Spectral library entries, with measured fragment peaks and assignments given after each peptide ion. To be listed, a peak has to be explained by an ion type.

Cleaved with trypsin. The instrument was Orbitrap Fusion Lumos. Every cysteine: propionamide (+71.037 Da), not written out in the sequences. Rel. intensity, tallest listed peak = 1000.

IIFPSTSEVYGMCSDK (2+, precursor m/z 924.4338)
120.081[465] [F immonium]
199.181[903] [a2]
227.176[881] [b2]
654.259[223] [y5]
711.282[597] [y6]
737.814[413] [y13^2+]
874.344[859] [y7]
973.412[343] [y8]
1102.456[323] [y9]
1189.498[241] [y10]
1377.562[272] [y12]
1378.568[419] [y12 M+1]
1474.616[1000] [y13]
Conf.: secure